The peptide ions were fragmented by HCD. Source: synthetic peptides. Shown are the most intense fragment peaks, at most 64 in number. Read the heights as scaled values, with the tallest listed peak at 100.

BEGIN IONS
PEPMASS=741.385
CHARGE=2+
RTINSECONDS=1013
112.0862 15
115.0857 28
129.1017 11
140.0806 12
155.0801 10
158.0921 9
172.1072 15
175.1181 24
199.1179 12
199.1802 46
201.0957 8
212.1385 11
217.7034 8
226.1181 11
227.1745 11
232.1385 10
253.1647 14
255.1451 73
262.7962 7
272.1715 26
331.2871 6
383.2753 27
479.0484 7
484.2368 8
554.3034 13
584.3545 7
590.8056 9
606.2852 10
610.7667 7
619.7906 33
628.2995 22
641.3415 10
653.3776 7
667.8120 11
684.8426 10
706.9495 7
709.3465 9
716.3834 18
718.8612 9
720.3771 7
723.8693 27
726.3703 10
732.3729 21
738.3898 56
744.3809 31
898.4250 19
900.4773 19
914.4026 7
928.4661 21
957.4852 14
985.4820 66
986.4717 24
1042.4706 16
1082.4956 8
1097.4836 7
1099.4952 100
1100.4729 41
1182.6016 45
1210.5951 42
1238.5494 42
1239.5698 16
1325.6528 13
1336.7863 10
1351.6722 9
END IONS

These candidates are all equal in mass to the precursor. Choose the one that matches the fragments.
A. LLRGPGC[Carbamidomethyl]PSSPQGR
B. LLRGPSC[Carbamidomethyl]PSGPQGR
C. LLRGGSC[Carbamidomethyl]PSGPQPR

Candidate C. How many b and y ions match? 8 for A, 8 for B and 17 for C.

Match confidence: firm
What each peak is:
  175.1181 y1
  272.1715 y2
  554.3034 y5
  641.3415 y6
  738.3898 y7
  898.4250 y8
  1042.4706 y10
  1099.4952 y11
  628.2995 y12^2+
  684.8426 y13^2+
  227.1745 b2
  383.2753 b3
  584.3545 b6
  744.3809 b7
  928.4661 b9
  985.4820 b10
  1210.5951 b12
  158.0921 y1-17
  255.1451 y2-17
  720.3771 y7-18
  619.7906 y12-17^2+
  726.3703 b7-18
  484.2368 b10-18^2+
  199.1802 a2
  716.3834 a7
  957.4852 a10
  1182.6016 a12
  732.3729 precursor-18^2+
  155.0801 internal GP
  226.1181 internal PQ
  112.0862 imm R-17